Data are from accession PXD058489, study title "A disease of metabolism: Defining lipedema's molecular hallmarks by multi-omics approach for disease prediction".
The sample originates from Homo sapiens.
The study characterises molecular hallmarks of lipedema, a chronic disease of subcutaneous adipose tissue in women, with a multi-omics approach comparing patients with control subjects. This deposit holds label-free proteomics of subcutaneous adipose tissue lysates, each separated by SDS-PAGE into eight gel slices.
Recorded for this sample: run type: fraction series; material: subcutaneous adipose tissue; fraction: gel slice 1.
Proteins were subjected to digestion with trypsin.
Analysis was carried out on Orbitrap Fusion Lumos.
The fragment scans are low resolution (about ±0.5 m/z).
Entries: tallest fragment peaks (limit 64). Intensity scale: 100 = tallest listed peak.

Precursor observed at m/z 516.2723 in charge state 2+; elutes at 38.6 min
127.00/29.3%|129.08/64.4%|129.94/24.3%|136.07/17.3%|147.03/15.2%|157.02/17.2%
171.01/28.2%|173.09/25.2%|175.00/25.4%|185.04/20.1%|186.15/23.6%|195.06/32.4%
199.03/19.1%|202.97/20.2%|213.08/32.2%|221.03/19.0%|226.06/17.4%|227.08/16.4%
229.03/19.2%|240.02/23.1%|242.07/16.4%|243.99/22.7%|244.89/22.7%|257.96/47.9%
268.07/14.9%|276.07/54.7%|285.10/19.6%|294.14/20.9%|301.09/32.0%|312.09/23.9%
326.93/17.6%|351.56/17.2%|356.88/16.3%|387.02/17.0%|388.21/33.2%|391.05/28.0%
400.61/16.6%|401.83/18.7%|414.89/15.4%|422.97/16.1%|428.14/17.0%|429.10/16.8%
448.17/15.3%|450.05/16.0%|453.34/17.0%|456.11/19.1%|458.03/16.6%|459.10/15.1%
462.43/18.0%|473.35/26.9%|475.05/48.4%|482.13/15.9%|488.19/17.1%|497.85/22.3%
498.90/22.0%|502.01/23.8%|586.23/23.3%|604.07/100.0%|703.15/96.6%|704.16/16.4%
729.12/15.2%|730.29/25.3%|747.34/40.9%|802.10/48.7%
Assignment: EAKVAAADEK - secure
Chemical formula: C43H74N12O17 | Share of listed intensity explained: 30% | Bond coverage: 5 of 9 | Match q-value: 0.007 | From protein: Serine/threonine-protein kinase TAO3 (TAOK3, Q9H2K8) | Residues: 522-531 | Stretches of unproven order: E1-K3
Fragment assignments:
y1 +K 147.03
y2 +E 276.07
y3 +D 391.05
y6 +AAA 604.07
y7 +V 703.15
b4 428.14
y1-H2O 129.08
b3-NH3 312.09
b5-NH3 482.13
a2 173.09
a3 301.09
y7 M+1 704.16